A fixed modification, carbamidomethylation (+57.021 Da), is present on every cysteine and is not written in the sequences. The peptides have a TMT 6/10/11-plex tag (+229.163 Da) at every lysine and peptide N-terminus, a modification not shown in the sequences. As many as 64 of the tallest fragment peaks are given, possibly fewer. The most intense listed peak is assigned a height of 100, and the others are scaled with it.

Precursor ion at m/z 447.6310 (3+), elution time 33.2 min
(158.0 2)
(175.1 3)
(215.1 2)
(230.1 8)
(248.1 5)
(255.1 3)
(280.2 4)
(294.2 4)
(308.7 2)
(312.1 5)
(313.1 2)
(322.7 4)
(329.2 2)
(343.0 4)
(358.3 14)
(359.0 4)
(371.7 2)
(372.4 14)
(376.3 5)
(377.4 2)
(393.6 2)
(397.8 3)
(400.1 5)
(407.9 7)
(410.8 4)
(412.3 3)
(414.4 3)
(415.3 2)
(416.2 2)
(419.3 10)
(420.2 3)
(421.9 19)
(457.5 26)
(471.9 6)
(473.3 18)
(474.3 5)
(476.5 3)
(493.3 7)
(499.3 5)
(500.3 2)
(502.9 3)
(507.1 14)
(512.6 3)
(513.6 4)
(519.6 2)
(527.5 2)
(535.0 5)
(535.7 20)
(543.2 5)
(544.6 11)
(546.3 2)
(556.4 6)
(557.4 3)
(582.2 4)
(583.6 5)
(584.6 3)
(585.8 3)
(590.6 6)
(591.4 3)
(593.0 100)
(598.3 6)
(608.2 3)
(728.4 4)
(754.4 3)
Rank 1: KGVVAVGPR
Conf.: 0.99
Not ruled out: -
Chemical formula: C55[13C]8H111N15[15N]2O14 | Theoretical neutral mass: 1339.8705 Da | Bonds covered: 7 of 8 | From protein: Uncharacterized protein (PECAL_6P05980, A0A8J2X3H0)
Assigned peaks:
y1: 175.1
y3: 329.2
y5: 499.3
y6: 598.3
y8: 754.4
b3^2+: 372.4
b4^2+: 421.9
b5^2+: 457.5
b6^2+: 507.1
b7^2+: 535.7

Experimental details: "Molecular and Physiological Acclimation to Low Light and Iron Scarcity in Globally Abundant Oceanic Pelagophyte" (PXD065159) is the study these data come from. Sample: Pelagomonas calceolata. Sample conditions: strain: CCMP1756; material: cells; medium: Aquil synthetic seawater; mixed conditions: iron replete, deplete and resupply at high and low light, day and night, plus pooled reference; fraction: 9. Proteins were digested with trypsin. The measurements used LTQ Orbitrap Velos as the mass spectrometer and CID for fragmentation. Fragment masses are of low resolution, good to about 0.5 m/z.